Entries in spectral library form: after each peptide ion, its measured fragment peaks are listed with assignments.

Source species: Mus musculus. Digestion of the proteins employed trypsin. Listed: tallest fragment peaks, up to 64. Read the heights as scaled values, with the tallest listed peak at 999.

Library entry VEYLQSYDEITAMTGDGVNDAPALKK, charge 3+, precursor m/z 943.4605
101.071 <85> [imm(Q)],
102.055 <72> [imm(E)],
129.102 <177> [y1-H2O+],
136.076 <587> [imm(Y)],
147.112 <94> [y1+],
183.112 <56>,
185.165 <57>,
201.123 <468> [a2+],
213.160 <79>,
229.118 <999> [b2+],
242.150 <113> [int(LQ)],
245.077 <138> [int(DE)],
249.160 <244> [int(YL-CO)],
264.133 <73>,
275.207 <119> [y2+],
277.154 <135> [int(YL)],
282.181 <71> [int(PAL)],
293.113 <79> [int(EY)],
342.203 <55>,
358.159 <65> [int(DEI)],
366.131 <55> [int(SYD)],
371.155 <104>,
392.181 <555> [b3+],
405.215 <100> [int(YLQ)],
408.141 <69> [int(YDE)],
410.276 <72> [int(PALK)],
428.287 <154>,
477.162 <85>,
477.271 <80> [a4+],
495.171 <121> [int(SYDE)],
499.326 <57>,
505.268 <122> [b4+],
556.381 <355> [y5+],
606.207 <70>,
627.418 <278> [y6+],
633.321 <63> [b5+],
702.367 <57>,
742.438 <69> [y7+],
795.409 <86>,
856.495 <120> [y8+],
884.487 <60>,
913.443 <58>,
958.485 <249>,
1012.590 <163>,
1055.517 <92>,
1056.529 <93>,
1071.567 <94>,
1099.029 <182>,
1127.620 <63>,
1154.065 <98>,
1154.545 <151>,
1157.585 <70>,
1163.064 <79>,
1184.627 <251> [y12+],
1219.604 <60>,
1285.678 <245> [y13+],
1370.631 <150>,
1403.721 <92>,
1416.712 <140> [y14+],
1417.714 <216> [y14+ M+1],
1487.746 <97> [y15+],
1488.742 <103> [y15+ M+1],
1588.800 <128> [y16+],
1589.802 <178> [y16+ M+1]
Confidence: very high, 99%